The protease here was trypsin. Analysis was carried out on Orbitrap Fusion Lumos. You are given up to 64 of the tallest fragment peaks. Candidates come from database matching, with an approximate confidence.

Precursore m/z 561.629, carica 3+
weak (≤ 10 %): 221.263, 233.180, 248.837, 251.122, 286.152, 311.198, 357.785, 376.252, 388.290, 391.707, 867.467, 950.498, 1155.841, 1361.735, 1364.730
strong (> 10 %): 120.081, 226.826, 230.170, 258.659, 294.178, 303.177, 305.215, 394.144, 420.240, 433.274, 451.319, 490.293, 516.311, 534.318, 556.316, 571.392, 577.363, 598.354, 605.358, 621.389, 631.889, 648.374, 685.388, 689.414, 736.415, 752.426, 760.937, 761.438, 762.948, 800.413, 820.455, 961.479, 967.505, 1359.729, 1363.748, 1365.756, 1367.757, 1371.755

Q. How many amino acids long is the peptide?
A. 9 residues in total.

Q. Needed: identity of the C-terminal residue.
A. Lysine, symbol K.

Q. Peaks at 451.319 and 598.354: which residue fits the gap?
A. That is a gap of 147.035, so it matches methionine (M) with oxidation (residue mass 147.035).

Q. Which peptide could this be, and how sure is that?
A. (tmtpro)-QTAFMDSM(ox)K(tmtpro)
How sure: very high

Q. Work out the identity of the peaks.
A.
| m/z | ion |
|---|---|
| 120.081 | Imm-F |
| 305.215 | cleaved tag |
| 391.707 | y4-H2O++ |
| 394.144 | internal FMD |
| 433.274 | b1 |
| 451.319 | y1 |
| 516.311 | b2-H2O |
| 534.318 | b2 |
| 577.363 | a3 |
| 598.354 | y2 |
| 605.358 | b3 |
| 621.389 | y3-CH4SO |
| 685.388 | y3 |
| 736.415 | y4-CH4SO |
| 752.426 | b4 |
| 800.413 | y4 |

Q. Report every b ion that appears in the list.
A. b1, b2, b3 and b4.